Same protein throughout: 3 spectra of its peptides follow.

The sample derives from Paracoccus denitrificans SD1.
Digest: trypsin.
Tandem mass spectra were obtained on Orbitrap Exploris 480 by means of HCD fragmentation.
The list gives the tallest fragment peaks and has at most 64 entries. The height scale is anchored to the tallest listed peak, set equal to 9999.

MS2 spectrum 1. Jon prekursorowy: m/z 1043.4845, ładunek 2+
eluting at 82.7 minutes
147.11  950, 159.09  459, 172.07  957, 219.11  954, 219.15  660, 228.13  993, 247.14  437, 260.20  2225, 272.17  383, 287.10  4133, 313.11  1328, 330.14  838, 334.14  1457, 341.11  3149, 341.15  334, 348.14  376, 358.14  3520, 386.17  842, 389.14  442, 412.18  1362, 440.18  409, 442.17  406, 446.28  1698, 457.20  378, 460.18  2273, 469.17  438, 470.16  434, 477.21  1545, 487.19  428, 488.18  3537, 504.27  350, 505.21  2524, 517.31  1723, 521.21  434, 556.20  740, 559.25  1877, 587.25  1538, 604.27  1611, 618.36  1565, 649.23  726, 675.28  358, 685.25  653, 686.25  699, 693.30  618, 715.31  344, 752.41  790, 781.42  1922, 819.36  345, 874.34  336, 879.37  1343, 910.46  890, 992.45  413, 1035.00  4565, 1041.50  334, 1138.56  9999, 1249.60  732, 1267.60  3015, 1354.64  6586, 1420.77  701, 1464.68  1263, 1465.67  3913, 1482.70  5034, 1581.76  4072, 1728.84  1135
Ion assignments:
y1+	147.11
y2+	260.20
y3+	446.28
y4+	517.31
y5+	618.36
y6+	781.42
y7+	910.46
y9+	1138.56
y10+	1267.60
y11+	1354.64
y12+	1482.70
y13+	1581.76
y14+	1728.84
b2+	172.07
b3+	287.10
b4+	358.14
b5+	505.21
b6+	604.27
b8+	819.36
y10-H2O+	1249.60
y12-H2O+	1464.68
y12-NH3+	1465.67
b4-NH3+	341.11
b5-H2O+	487.19
b5-NH3+	488.18
b6-NH3+	587.25
b7-NH3+	715.31
a4+	330.14
a5+	477.21
AF internal	219.11
FV-CO internal	219.15
VQ internal	228.13
FV internal	247.14
DAF internal	334.14
PMEY internal	521.21
Imm-W	159.09
Possible identities:
1) GNDAFVQSEPMEYTAWIK: secure

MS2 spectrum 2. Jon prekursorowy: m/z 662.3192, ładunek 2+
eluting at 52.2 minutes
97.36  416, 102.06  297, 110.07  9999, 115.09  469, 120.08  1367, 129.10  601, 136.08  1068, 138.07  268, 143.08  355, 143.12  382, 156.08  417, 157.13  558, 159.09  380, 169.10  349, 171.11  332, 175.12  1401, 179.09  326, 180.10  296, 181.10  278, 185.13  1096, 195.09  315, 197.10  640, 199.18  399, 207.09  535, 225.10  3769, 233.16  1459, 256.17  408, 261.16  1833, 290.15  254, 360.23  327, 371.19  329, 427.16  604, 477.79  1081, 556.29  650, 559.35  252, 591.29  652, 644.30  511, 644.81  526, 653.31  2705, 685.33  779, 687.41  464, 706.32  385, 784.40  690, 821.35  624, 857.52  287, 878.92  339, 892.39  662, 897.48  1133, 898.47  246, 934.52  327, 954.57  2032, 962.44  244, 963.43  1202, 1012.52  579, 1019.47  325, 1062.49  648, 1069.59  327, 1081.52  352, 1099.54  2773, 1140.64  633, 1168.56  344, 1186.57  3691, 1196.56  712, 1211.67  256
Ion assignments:
y1+	175.12
y4+	556.29
y5+	685.33
y6+	784.40
y7+	897.48
y8+	1012.52
y9+	1099.54
y10+	1186.57
b2+	225.10
b4+	427.16
y10-H2O+	1168.56
b2-H2O+	207.09
a2+	197.10
precursor-H2O++	653.31
Imm-E	102.06
Imm-H	110.07
Imm-F	120.08
Imm-Y	136.08
Possible identities:
1) HSSDLVEAFYR: secure

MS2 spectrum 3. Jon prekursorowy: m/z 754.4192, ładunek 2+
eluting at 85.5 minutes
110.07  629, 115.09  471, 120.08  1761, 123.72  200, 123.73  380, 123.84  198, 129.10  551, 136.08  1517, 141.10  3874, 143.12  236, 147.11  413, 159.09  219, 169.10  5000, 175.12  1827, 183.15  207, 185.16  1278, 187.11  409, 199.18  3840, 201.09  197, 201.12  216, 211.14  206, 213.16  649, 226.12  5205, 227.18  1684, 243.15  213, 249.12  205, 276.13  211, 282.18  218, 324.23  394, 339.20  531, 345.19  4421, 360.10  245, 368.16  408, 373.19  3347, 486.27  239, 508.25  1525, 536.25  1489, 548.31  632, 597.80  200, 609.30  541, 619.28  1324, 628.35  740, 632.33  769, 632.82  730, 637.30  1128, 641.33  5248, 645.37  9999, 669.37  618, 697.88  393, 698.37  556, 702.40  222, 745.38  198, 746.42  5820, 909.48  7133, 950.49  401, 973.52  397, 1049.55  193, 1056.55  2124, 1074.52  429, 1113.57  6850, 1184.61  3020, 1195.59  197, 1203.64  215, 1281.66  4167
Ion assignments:
y1+	175.12
y4+	548.31
y5+	645.37
y6+	746.42
y7+	909.48
y8+	1056.55
y9+	1113.57
y10+	1184.61
y11+	1281.66
y11++	641.33
y12++	697.88
b2+	227.18
b3+	324.23
y5-NH3+	628.35
y11-H2O++	632.33
y11-NH3++	632.82
a2+	199.18
PA-CO internal	141.10
PA internal	169.10
LP-CO internal	183.15
LP internal	211.14
PAG internal	226.12
AGF internal	276.13
LPA internal	282.18
LPAG internal	339.20
GFY internal	368.16
PAGF internal	373.19
PAGFY internal	536.25
PAGFYT internal	637.30
Imm-F	120.08
Imm-Y	136.08
y12++ M+1	698.37
Possible identities:
1) LLPAGFYTPPYLR: secure

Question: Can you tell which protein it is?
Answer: Adenylyl/Guanylyl and SMODS C-terminal sensor domain-containing protein (Pden_0112, A1AY85).

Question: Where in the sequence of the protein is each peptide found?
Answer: GNDAFVQSEPMEYTAWIK (143-160), HSSDLVEAFYR (324-334), LLPAGFYTPPYLR (339-351).

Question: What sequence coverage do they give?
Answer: 9% of the protein: 42 of 478 residues.